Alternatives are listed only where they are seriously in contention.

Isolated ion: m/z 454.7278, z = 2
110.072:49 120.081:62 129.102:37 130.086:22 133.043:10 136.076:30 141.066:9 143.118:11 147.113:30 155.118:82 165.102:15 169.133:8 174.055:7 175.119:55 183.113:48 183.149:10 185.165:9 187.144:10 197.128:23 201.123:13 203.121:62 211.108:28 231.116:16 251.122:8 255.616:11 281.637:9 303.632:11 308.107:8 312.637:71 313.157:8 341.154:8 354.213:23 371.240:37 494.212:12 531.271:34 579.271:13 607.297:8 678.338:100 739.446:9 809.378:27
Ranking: {"VMFC[+57.0215]PVR": "99%"}
PTMs: carbamidomethylation on C4
Molecular formula: C40H65N11O9S2
Monoisotopic mass: 907.4408 Da
Mass error: +0.3 ppm
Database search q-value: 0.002
Measured neutral mass: 907.441 Da
Order not fixed by the main ion series: P5-V6
Identified fragments: 175.119 = y1+, 371.240 = y3+, 531.271 = y4+, 678.338 = y5+, 809.378 = y6+, 231.116 = b2+, 354.213 = y3-NH3+, 203.121 = a2+, 120.081 = imm F, 133.043 = imm C(cam)

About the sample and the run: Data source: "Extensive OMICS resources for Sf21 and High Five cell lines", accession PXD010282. The study's record names Spodoptera frugiperda and Trichoplusia ni. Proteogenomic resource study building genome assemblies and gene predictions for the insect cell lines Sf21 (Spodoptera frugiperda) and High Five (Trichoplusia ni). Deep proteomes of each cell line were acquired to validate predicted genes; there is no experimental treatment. Enzyme used for proteolysis: trypsin. These are deconvoluted peaks, so an ion of higher charge, the precursor included, can appear at its 1+ m/z.